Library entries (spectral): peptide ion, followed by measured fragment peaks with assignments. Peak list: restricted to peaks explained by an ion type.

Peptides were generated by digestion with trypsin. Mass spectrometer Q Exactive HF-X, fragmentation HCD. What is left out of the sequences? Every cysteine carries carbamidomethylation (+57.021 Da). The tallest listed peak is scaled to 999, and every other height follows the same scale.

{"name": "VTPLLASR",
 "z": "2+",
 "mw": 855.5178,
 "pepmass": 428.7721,
 "m_z": [201.13, 656.42, 328.71, 446.28, 173.13, 559.36, 333.19, 175.12, 183.12, 158.10, 324.23, 316.16],
 "abundance": [999, 770, 685, 645, 388, 310, 172, 171, 70, 65, 50, 47],
 "label": ["b2", "y6", "y6²⁺", "y4", "a2", "y5", "y3", "y1", "b2-H2O", "y1-NH3", "int(PLL)", "y3-NH3"]}
Match confidence: 0.99

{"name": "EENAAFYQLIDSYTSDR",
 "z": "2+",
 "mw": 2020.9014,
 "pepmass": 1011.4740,
 "m_z": [1360.66, 843.36, 956.44, 355.13, 1069.53, 1507.73, 1197.59, 426.17, 497.21, 175.12, 373.14, 1578.77, 444.18, 515.22, 478.23, 120.08, 498.19],
 "abundance": [999, 825, 786, 781, 745, 703, 659, 644, 501, 449, 359, 357, 350, 319, 308, 266, 264],
 "label": ["y11", "y7", "y8", "b3-H2O", "y9", "y12", "y10", "b4-H2O", "b5-H2O", "y1", "b3", "y13", "b4", "b5", "y4", "F immonium", "b5-NH3"]}
Match confidence: 0.99

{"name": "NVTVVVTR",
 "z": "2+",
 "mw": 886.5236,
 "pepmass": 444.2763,
 "m_z": [674.43, 186.13, 474.31, 573.38, 175.12, 214.12, 375.24, 297.16],
 "abundance": [999, 872, 288, 208, 203, 198, 117, 85],
 "label": ["y6", "a2", "y4", "y5", "y1", "b2", "y3", "b3-H2O"]}
Match confidence: 0.99

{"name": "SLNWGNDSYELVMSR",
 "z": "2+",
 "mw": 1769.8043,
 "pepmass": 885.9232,
 "m_z": [1270.59, 393.20, 173.13, 315.17, 201.13, 273.14, 984.50, 1213.57, 1456.67, 492.27, 1099.52, 605.35, 877.42, 262.15, 897.46, 301.13, 159.09, 136.08, 175.12, 473.26, 501.25, 228.14, 1253.57, 728.83, 1570.71, 541.25, 777.35],
 "abundance": [999, 574, 516, 410, 385, 376, 321, 284, 260, 246, 214, 204, 199, 193, 182, 179, 178, 141, 122, 97, 87, 84, 77, 69, 63, 58, 56],
 "label": ["y11", "y3", "a2", "b3", "b2", "int(NW-CO)", "y8", "y10", "y12", "y4", "y9", "y5", "precursor-NH3²⁺", "y2", "y7", "int(NW)", "W immonium", "Y immonium", "y1", "a4", "b4", "int(LN)", "y11-NH3", "y12²⁺", "y13", "b5-NH3", "y13-NH3²⁺"]}
Match confidence: 0.99

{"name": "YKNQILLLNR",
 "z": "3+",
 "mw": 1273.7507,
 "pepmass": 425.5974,
 "m_z": [515.34, 628.42, 402.25, 136.08, 175.12, 534.27, 647.36, 289.17, 272.14],
 "abundance": [999, 591, 535, 517, 318, 173, 173, 169, 119],
 "label": ["y4", "y5", "y3", "Y immonium", "y1", "b4", "b5", "y2", "y2-NH3"]}
Match confidence: 0.99